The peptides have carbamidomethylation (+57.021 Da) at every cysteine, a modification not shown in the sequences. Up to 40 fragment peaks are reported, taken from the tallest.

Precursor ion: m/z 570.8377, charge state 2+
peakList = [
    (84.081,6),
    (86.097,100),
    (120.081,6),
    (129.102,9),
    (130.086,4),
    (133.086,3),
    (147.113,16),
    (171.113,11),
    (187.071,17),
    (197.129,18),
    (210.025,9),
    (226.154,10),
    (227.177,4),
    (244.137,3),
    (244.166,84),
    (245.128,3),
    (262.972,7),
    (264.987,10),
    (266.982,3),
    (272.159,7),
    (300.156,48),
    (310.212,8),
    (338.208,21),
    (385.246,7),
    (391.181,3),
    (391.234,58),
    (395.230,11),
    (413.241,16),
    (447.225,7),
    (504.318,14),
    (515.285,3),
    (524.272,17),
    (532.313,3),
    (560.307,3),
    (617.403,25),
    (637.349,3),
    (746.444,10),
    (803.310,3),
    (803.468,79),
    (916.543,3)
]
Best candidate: [Gln->pyro-Glu]-QIIGELIFPK (0.99)
PTMs: cyclisation to pyroglutamate on the N-terminus
Molecular formula: C56H89N11O14
Precursor mass error: +1.6 ppm
Backbone bonds with an ion: 8 of 9
Identified fragments:
- y1, 147.11
- y2, 244.17
- y3, 391.23
- y4, 504.32
- y5, 617.40
- y6, 746.44
- y7, 803.47
- y8, 916.54
- b3, 338.21
- b4, 395.23
- b5, 524.27
- y1-H2O, 129.10
- y1-NH3, 130.09
- y2-H2O, 226.15
- a2, 197.13
- a3, 310.21
- internal IG, 171.11
- internal GE, 187.07
- internal II, 227.18
- internal FP, 245.13
- internal IGE, 300.16
- internal IIGE, 413.24
- Imm-K-NH3, 84.08
- Imm-L/I, 86.10
- Imm-F, 120.08

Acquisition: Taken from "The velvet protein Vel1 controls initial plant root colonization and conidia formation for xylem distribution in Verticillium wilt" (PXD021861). The biological source of the sample is Verticillium dahliae JR2. Digested with trypsin. The instrument used was Q Exactive HF. Fragment m/z values are singly charged equivalents where a charge could be assigned, and as recorded otherwise.